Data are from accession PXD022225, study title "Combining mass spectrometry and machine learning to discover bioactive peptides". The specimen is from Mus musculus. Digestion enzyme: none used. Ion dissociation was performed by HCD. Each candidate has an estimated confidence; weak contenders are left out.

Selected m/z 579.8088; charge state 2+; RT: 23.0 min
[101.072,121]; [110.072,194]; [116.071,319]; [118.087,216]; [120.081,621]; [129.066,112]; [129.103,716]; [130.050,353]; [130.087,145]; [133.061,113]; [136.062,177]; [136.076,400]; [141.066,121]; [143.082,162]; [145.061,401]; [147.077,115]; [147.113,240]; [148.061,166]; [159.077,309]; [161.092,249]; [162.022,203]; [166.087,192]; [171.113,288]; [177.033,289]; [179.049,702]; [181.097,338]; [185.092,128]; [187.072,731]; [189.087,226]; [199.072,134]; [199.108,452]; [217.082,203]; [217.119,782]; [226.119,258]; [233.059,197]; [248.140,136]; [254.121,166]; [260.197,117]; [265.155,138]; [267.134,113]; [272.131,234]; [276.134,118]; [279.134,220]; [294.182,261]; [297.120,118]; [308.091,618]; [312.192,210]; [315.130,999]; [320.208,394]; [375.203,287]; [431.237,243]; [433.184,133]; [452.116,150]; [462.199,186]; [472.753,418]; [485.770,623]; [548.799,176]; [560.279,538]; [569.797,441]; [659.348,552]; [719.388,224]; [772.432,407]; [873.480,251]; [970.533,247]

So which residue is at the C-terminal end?
Asparagine [N].

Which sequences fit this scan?
STPTLVEAARN
Certainty: firm

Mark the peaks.
133.061: y1
161.092: a2
189.087: b2
431.237: y4
485.770: y9 2+
560.279: y5
659.348: y6
772.432: y7
873.480: y8
970.533: y9

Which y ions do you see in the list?
y1, y4, y5, y6, y7, y8 and y9.

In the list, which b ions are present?
b2.

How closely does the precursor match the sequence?
m/z calculated: 579.8093. Resulting error: -0.9 ppm.

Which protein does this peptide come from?
Albumin (Alb, P07724), residues 443 to 453.